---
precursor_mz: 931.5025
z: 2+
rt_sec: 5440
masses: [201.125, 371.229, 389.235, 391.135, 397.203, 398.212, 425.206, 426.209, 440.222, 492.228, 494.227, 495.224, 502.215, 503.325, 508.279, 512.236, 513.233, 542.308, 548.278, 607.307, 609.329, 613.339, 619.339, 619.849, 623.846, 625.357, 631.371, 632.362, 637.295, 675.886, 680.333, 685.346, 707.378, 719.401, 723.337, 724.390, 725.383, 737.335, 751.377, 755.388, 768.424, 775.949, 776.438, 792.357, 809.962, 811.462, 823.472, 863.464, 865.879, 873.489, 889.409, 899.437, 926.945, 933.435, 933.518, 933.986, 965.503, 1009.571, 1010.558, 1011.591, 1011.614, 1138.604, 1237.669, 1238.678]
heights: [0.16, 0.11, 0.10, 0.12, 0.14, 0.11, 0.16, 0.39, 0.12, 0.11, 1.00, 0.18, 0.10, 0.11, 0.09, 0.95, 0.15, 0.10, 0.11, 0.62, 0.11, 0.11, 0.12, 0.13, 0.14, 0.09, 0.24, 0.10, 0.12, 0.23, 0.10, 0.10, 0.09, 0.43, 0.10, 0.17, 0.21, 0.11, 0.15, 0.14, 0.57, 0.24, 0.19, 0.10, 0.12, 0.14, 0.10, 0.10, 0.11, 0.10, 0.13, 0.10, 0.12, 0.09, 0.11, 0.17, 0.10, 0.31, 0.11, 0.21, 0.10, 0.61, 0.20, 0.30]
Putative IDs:
- (-17.03)-QEALSLVEQIHELELK (prob. 99%)
Modifications: cyclisation to pyroglutamate on the N-terminus
Molecular formula: C83H136N20O28
Calculated monoisotopic mass: 1860.9833 Da
Precursor error: +3.8 ppm
Matched intensity: 54%
Neutral mass: 1860.990 Da
Residues whose order the peaks leave open: Q1-E2, Q9-I10, E12-L13, E14-K16
Ion assignments:
201.125 int(LS)
371.229 y3-H2O
389.235 y3
425.206 b4
494.227 b5-H2O
512.236 b5
607.307 b6-H2O
619.339 y10²⁺
631.371 y5
675.886 y11²⁺
719.401 y12²⁺
724.390 b7
768.424 y6
775.949 y13²⁺
811.462 y14²⁺
1009.571 y8
1138.604 y9
1237.669 y10
1238.678 y10+i

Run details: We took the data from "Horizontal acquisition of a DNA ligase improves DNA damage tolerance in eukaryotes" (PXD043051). Sample source (organism): Adineta vaga. Recorded for this sample: material: whole animal soluble protein extract. The protease used was trypsin. Data acquired on timsTOF Pro.